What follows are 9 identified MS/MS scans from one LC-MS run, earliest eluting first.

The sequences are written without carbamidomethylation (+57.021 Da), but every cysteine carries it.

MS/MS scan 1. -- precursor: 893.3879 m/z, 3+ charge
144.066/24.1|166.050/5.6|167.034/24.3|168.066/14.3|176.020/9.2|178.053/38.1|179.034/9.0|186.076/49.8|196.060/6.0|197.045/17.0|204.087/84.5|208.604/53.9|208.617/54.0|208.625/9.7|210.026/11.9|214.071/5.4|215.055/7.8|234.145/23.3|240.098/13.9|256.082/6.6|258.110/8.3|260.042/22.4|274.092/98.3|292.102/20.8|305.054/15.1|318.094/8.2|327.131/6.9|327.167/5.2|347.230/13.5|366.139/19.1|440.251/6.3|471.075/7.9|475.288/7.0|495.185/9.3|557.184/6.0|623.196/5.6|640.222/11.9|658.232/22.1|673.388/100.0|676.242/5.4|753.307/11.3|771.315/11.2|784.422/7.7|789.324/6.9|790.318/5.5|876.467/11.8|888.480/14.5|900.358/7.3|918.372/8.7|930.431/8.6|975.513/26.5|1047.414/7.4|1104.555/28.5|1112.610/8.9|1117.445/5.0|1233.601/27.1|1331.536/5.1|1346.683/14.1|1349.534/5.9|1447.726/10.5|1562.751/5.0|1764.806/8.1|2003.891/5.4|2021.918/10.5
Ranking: {"EQSDDTLEESSQPTQISK with O-linked sugar of composition HexNAc1Hex1NeuAc1 (+656.228 Da) (unlocalised)": "90%"}
Precursor neutral mass: 2677.142 Da
Marked peaks: y6 673.39, NeuAc-H2O oxonium 274.09, HexNAc oxonium 204.09, HexNAc-H2O oxonium 186.08, y10 1104.56, y11 1233.60, y9 975.51, HexNAc fragment oxonium 144.07, y2 234.15, b6-H2O 658.23, NeuAc oxonium 292.10, HexHexNAc oxonium 366.14, y8 888.48, HexNAc-2H2O oxonium 168.07, y12 1346.68, b2-H2O 240.10, y3 347.23, b7-H2O 771.32, Y0 2021.92, y13 1447.73, b8 918.37, b2 258.11, int. SDD 318.09, y16 1764.81, y7-NH3 784.42, b9 1047.41, b8-H2O 900.36, y4 475.29, b7 789.32, b3-H2O 327.13, int. PTQI 440.25, b5-H2O 557.18, b12 1349.53, b6 676.24, int. QPT 327.17, b12-H2O 1331.54, y14 1562.75

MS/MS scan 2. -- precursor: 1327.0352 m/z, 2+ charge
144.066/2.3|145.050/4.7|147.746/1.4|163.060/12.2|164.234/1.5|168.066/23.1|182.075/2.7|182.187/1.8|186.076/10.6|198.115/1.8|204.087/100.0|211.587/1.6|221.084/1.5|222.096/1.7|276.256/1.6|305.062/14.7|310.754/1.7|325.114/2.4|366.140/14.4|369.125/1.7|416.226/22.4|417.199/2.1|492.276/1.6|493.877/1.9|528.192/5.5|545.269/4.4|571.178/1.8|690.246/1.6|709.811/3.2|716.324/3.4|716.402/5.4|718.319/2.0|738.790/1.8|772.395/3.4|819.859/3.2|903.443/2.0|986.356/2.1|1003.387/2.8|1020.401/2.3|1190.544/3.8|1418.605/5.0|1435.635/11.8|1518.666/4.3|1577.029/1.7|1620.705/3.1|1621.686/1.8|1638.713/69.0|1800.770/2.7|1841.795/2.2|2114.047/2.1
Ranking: {"MN[Glycan:HexNAc2Hex5]GTEMNLEPGSR via the M+1 peak": "90%"}
Precursor neutral mass: 2652.056 Da (M+1 peak)
Marked peaks: HexNAc oxonium 204.09, Y1 1638.71, HexNAc-2H2O oxonium 168.07, y4 416.23, HexHexNAc oxonium 366.14, Y0 1435.64, HexNAc-H2O oxonium 186.08, Hex2HexNAc oxonium 528.19, y5 545.27, y11 1190.54, y7 772.40, Y1++ 819.86, b9-NH3 1003.39, b9 1020.40, HexNAc fragment oxonium 144.07, Y2 1841.80, Y0++ 718.32, y8 903.44

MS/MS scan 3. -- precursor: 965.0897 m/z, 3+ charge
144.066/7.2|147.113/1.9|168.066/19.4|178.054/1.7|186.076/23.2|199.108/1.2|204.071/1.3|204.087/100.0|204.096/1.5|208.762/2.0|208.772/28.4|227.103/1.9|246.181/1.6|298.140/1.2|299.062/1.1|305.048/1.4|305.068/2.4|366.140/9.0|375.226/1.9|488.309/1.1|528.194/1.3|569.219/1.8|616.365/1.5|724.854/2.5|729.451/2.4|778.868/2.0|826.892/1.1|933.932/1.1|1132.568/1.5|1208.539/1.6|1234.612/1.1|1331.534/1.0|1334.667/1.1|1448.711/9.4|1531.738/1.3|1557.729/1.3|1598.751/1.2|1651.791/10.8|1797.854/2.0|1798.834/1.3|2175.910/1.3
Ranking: {"N[Glycan:HexNAc4Hex3Fuc1]TTCQDLQIEVK": "90%"}
Precursor neutral mass: 2892.247 Da
Marked peaks: HexNAc oxonium 204.09, HexNAc-H2O oxonium 186.08, HexNAc-2H2O oxonium 168.07, Y1 1651.79, Y0 1448.71, HexHexNAc oxonium 366.14, HexNAc fragment oxonium 144.07, Y0++ 724.85, y6 729.45, Y1+Fuc 1797.85, y1 147.11, y3 375.23, y2 246.18, y5 616.37, y9 1132.57, Hex2HexNAc oxonium 528.19, y11 1334.67, y4 488.31

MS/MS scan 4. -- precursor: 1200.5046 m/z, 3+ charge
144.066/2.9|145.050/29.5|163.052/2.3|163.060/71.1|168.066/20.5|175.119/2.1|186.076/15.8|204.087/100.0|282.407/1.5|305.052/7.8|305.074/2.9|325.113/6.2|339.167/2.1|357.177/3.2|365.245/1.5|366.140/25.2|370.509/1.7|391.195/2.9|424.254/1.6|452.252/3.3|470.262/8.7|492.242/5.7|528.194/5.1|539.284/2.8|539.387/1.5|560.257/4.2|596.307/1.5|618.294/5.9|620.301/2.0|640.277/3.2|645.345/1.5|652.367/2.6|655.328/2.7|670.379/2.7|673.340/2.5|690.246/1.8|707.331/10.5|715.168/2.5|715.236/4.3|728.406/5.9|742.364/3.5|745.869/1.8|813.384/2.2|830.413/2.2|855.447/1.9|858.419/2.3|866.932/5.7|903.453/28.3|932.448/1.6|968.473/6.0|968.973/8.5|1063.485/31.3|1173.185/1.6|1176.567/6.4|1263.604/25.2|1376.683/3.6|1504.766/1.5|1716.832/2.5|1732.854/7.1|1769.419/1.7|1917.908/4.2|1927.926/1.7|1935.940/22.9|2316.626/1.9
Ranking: {"ELN[Glycan:HexNAc2Hex9]ISICPVSQTSER via the M+2 peak": "90%"}
Precursor neutral mass: 3598.492 Da (M+2 peak)
Marked peaks: HexNAc oxonium 204.09, y9 1063.49, y8 903.45, HexHexNAc oxonium 366.14, y11 1263.60, Y1 1935.94, HexNAc-2H2O oxonium 168.07, HexNAc-H2O oxonium 186.08, y6 707.33, b4 470.26, Y1++ isotope 968.97, Y0 1732.85, y10 1176.57, Y1++ 968.47, Y0++ 866.93, y4 492.24, Hex2HexNAc oxonium 528.19, y12 1376.68, b4-H2O 452.25, b3 357.18, HexNAc fragment oxonium 144.07, y3 391.20, b5-H2O 539.28, b6 670.38, b6-H2O 652.37, b7 830.41, b7-NH3 813.38, y1 175.12, b3-H2O 339.17, y5 620.30, y13++ 745.87

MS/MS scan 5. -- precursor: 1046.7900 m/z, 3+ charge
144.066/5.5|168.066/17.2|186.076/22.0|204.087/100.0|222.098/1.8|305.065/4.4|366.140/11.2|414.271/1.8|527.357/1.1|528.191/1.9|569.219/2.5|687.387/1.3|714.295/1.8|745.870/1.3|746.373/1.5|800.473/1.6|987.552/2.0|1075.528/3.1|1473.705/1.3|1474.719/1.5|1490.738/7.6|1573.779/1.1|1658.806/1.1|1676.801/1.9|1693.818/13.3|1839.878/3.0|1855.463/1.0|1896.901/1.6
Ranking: {"N[Glycan:HexNAc5Hex3Fuc1]STLCDLCIGPLK": "90%"}
Precursor neutral mass: 3137.348 Da
Marked peaks: HexNAc oxonium 204.09, HexNAc-H2O oxonium 186.08, HexNAc-2H2O oxonium 168.07, Y1 1693.82, HexHexNAc oxonium 366.14, Y0 1490.74, HexNAc fragment oxonium 144.07, y9 1075.53, Y1+Fuc 1839.88, Hex2HexNAc oxonium 528.19, y4 414.27, y7 800.47, Y2 1896.90, Y0++ isotope 746.37, Y0++ 745.87, y6 687.39, y5 527.36

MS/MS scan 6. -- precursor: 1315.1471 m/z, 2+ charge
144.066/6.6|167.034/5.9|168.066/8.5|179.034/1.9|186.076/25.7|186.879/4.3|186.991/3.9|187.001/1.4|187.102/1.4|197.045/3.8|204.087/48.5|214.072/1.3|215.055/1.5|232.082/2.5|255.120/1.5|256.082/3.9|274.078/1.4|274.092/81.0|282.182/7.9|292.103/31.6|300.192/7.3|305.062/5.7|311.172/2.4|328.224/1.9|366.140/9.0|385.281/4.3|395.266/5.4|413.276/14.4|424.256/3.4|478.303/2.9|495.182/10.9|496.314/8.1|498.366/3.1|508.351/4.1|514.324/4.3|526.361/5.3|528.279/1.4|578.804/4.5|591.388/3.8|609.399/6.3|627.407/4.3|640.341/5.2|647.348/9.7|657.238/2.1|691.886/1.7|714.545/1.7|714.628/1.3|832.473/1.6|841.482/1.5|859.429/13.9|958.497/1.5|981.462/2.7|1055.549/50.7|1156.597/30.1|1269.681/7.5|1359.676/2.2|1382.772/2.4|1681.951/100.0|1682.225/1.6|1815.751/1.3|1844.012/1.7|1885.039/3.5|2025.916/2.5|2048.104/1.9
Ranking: {"LSVLITPVPDTQAATR plus O-linked sugar of composition HexNAc1Hex1NeuAc2 (+947.323 Da), site not determined": "90%"}
Precursor neutral mass: 2628.280 Da
Marked peaks: Y0 1681.95, NeuAc-H2O oxonium 274.09, y10 1055.55, HexNAc oxonium 204.09, NeuAc oxonium 292.10, y11 1156.60, HexNAc-H2O oxonium 186.08, b4 413.28, y8 859.43, y6 647.35, HexHexNAc oxonium 366.14, HexNAc-2H2O oxonium 168.07, b3-H2O 282.18, y12 1269.68, b3 300.19, HexNAc fragment oxonium 144.07, b6-H2O 609.40, b4-H2O 395.27, b5 526.36, y11++ 578.80, b6 627.41, a4 385.28, b5-H2O 508.35, Y1 1885.04, a5 498.37, y13 1382.77, HexHexNAcNeuAc oxonium 657.24, int. LIT 328.22, y13++ 691.89, y9 958.50, Y0++ 841.48, y10++ 528.28

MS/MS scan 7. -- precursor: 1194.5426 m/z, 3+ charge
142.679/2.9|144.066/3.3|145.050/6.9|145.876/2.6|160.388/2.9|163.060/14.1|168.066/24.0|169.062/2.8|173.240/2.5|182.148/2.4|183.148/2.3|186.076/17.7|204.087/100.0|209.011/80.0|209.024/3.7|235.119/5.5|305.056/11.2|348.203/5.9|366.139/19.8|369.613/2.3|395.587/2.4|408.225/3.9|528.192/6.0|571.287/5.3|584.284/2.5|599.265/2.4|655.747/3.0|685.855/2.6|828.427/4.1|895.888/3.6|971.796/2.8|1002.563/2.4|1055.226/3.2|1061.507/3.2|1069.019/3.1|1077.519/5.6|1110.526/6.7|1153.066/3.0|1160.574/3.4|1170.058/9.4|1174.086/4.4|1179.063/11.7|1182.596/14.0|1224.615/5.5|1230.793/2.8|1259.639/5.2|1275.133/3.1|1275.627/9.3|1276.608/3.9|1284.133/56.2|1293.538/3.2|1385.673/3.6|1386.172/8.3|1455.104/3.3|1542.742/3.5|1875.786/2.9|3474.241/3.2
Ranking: {"LPHPWSGTGQVVYN[Glycan:HexNAc2Hex5]GSIYFNK via the M+1 peak": "90%"}
Precursor neutral mass: 3580.606 Da (M+1 peak)
Marked peaks: HexNAc oxonium 204.09, Y1++ 1284.13, HexNAc-2H2O oxonium 168.07, HexHexNAc oxonium 366.14, HexNAc-H2O oxonium 186.08, Y0++ 1182.60, Y2++ isotope 1386.17, Hex2HexNAc oxonium 528.19, b3 348.20, y19++ 1077.52, int. PH 235.12, y4 571.29, b12 1259.64, y7 828.43, y3 408.23, Y2++ 1385.67, b11 1160.57, HexNAc fragment oxonium 144.07, b10 1061.51, y19-NH3++ 1069.02, a2 183.15

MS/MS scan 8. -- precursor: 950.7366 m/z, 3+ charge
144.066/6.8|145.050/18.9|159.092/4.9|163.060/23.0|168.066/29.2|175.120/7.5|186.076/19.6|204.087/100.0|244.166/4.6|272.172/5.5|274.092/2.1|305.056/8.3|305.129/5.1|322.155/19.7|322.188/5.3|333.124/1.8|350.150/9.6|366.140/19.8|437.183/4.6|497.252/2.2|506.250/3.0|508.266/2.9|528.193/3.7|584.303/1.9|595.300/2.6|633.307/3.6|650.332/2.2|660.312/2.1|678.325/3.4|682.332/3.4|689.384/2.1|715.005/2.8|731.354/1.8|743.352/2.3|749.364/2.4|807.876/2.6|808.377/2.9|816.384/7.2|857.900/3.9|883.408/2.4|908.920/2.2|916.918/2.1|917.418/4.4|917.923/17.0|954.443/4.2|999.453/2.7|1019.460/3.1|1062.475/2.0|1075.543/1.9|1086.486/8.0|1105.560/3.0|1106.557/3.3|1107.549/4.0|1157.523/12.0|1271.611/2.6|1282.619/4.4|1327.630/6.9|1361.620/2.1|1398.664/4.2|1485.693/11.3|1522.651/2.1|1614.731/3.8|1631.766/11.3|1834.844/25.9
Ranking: {"WYSAGLASN[Glycan:HexNAc2Hex5]SSWFR via the M+2 peak": "90%"}
Precursor neutral mass: 2849.188 Da (M+2 peak)
Marked peaks: HexNAc oxonium 204.09, HexNAc-2H2O oxonium 168.07, Y1 1834.84, HexHexNAc oxonium 366.14, a2 322.16, HexNAc-H2O oxonium 186.08, Y1++ 917.92, Y0 1631.77, b2 350.15, y1 175.12, Y0++ 816.38, HexNAc fragment oxonium 144.07, y2 322.19, immonium W 159.09, b3 437.18, y12 1282.62, y8 954.44, Hex2HexNAc oxonium 528.19, y5 682.33, b6 678.33, b10-H2O 1019.46, y3 508.27, y4 595.30, y7 883.41, b7 749.36, a6 650.33, b6-H2O 660.31, b7-H2O 731.35

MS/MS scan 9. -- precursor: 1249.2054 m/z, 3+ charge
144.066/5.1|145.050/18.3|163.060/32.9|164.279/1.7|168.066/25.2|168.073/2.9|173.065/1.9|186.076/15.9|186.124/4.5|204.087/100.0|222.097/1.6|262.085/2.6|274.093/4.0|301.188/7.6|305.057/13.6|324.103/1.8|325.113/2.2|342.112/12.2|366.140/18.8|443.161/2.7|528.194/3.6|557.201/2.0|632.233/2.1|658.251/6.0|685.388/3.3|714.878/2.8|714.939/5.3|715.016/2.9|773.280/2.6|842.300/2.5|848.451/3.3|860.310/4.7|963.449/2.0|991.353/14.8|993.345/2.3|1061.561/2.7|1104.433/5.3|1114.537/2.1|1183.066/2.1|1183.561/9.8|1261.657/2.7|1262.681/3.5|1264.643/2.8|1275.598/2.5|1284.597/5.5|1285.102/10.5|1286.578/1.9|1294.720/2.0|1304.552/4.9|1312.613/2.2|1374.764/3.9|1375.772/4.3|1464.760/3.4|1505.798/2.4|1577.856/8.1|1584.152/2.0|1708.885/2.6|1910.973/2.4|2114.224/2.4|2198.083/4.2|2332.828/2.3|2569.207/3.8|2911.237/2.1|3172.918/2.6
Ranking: {"STGKPTLYN[Glycan:HexNAc2Hex6]VSLIMSDTGGTCY via the M+2 peak": "90%"}
Precursor neutral mass: 3744.594 Da (M+2 peak)
Marked peaks: HexNAc oxonium 204.09, HexNAc-2H2O oxonium 168.07, HexHexNAc oxonium 366.14, HexNAc-H2O oxonium 186.08, y9 991.35, y2 342.11, Y1++ isotope 1285.10, Y0++ isotope 1183.56, y6 658.25, Y1++ 1284.60, y10 1104.43, HexNAc fragment oxonium 144.07, y12 1304.55, y8 860.31, int. GK 186.12, b13 isotope 1375.77, b13 1374.76, Hex2HexNAc oxonium 528.19, b7 685.39, b8 848.45, b10 1061.56, y3 443.16, y7 773.28, int. TC 262.09, y8-H2O 842.30, b14 1505.80, Y0++ 1183.07, y5 557.20, y2-H2O 324.10

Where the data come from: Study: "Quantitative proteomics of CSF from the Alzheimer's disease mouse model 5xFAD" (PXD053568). The specimen is from Mus musculus. The digest was prepared with trypsin. These are HCD spectra acquired on Q Exactive HF.